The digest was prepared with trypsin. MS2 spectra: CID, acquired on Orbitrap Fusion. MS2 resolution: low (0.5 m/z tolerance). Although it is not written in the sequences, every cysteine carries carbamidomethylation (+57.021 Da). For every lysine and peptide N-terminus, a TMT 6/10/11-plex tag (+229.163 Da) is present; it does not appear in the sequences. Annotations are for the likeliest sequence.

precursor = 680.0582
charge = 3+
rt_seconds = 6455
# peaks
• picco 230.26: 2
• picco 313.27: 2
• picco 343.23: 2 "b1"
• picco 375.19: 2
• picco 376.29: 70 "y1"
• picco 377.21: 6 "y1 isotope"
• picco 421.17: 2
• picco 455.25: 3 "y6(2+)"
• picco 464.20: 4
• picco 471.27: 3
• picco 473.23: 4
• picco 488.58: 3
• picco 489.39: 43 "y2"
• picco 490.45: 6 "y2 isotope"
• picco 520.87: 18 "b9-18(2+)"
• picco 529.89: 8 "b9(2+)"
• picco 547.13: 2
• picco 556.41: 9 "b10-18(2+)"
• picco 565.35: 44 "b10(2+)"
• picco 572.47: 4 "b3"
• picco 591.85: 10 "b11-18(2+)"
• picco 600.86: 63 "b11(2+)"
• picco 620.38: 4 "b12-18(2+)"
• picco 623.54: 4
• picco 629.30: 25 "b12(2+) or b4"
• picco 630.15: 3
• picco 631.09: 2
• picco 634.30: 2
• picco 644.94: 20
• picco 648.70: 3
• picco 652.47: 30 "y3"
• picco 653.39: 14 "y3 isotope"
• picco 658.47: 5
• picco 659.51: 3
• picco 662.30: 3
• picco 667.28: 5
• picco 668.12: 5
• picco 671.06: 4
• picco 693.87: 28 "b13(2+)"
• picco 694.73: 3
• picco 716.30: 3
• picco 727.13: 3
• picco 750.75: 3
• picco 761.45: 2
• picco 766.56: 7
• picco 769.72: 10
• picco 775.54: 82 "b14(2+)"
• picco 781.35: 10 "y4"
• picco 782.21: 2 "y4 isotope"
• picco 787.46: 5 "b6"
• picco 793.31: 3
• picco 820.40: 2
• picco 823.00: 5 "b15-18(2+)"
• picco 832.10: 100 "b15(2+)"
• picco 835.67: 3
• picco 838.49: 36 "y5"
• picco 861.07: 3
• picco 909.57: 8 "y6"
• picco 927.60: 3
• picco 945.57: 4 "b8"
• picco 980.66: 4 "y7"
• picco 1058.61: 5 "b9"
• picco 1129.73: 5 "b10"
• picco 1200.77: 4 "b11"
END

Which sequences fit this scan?
1) LTQGSAGTLAAGEYLK - almost certain

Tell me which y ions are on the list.
y1, y2, y3, y4, y5, y6 and y7.

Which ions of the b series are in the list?
b1, b3, b6, b8, b9, b10, b11, b13, b14 and b15.

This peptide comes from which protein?
Trehalase (PAPYR_6111, A0ABQ8UFV5), residues 821 to 836.